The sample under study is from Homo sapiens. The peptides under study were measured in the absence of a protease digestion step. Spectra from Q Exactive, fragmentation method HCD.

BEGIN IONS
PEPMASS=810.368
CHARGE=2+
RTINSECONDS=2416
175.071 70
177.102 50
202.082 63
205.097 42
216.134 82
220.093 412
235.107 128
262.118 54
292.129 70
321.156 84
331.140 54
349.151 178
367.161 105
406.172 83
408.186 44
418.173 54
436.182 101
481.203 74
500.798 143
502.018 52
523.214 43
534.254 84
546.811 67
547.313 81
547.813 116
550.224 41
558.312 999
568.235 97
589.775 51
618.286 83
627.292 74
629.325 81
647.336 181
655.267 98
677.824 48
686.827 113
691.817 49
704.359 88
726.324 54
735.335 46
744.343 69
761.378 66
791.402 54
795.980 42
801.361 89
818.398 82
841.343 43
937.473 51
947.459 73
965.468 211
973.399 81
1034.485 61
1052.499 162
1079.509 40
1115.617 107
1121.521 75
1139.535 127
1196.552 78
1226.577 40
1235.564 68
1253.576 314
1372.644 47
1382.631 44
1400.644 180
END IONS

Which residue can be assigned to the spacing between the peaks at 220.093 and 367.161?
Spacing 147.068 -> phenylalanine (F), residue mass 147.068.

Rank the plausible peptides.
SSSKGSLGGGFSSGGFSGG - 0.99

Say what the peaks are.
220.093 is y3, 367.161 is y4, 481.203 is y6, 568.235 is y7, 655.267 is y8, 973.399 is y12, 175.071 is b2, 534.254 is b6, 647.336 is b7, 704.359 is b8, 761.378 is b9, 818.398 is b10, 965.468 is b11, 1052.499 is b12, 1139.535 is b13, 1196.552 is b14, 1253.576 is b15, 627.292 is b15++, 1400.644 is b16, 744.343 is b17++, 202.082 is y3-H2O, 349.151 is y4-H2O, 406.172 is y5-H2O, 550.224 is y7-H2O, 841.343 is y10-H2O, 629.325 is b7-H2O, 947.459 is b11-H2O, 1034.485 is b12-H2O, 1121.521 is b13-H2O, 589.775 is b14-H2O++, 1235.564 is b15-H2O, 618.286 is b15-H2O++, 1382.631 is b16-H2O, 691.817 is b16-H2O++, 735.335 is b17-H2O++, 937.473 is a11, 1372.644 is a16, 801.361 is parent-H2O++, 177.102 is internal GF-CO, 205.097 is internal GF, 216.134 is internal SK, 235.107 is internal FS, 262.118 is internal GGF, 292.129 is internal GFS